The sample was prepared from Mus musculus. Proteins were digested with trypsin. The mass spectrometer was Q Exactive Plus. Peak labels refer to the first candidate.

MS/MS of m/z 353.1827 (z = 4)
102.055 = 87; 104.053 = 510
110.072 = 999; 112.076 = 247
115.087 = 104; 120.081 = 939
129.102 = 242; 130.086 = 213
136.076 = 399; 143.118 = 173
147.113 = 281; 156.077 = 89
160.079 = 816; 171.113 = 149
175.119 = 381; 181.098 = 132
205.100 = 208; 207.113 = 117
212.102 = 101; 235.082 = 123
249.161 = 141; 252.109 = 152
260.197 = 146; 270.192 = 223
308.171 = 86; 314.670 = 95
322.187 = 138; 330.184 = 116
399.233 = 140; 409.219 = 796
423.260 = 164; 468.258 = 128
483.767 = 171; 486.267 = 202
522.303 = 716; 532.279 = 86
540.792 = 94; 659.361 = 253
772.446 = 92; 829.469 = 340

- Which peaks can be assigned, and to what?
  y1 175.119, y2 322.187, y3 409.219, y4 522.303, y5 659.361, y5++ 330.184, y6 772.446, y7 829.469, y8++ 483.767, y9++ 540.792, y9-NH3++ 532.279, a2 205.100, internal-GL-CO 143.118, internal-GL 171.113, internal-PN 212.102, internal-NH 252.109, internal-HGL 308.171, imm(M) 104.053, imm(H) 110.072, imm(F) 120.081

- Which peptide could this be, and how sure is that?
  MTPNHGLHLSFR (confident)

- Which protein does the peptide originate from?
  Neuron navigator 1 (Nav1, Q8CH77), residues 1662 to 1673.